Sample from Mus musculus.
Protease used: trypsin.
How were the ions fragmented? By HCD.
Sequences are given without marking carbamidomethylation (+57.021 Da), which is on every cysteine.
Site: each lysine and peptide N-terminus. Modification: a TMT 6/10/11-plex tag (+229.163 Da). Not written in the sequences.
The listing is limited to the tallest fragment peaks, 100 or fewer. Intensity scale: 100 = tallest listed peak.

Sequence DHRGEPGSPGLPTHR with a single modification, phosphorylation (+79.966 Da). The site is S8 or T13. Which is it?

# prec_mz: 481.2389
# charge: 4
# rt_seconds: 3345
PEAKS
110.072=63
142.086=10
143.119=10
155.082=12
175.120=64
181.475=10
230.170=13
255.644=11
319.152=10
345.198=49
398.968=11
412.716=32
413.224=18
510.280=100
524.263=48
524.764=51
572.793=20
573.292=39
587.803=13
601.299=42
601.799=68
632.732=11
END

S8 is the modified position, so the peptide reads DHRGEPGS[+79.9663]PGLPTHR. On the basis of y4^2+ at 255.644, y3 at 413.224 and y4 at 510.280, the site that fits is S8, not T13.

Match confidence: 99%
Peak identities: 110.072 (imm H) | 155.082 (internal PG) | 175.120 (y1) | 230.170 (cleaved tag) | 255.644 (y4^2+) | 345.198 (b1) | 412.716 (b5^2+) | 413.224 (y3) | 510.280 (y4) | 524.263 (b8-98^2+) | 524.764 (b8-98^2+ iso1) | 572.793 (b9-98^2+) | 601.299 (b10-98^2+)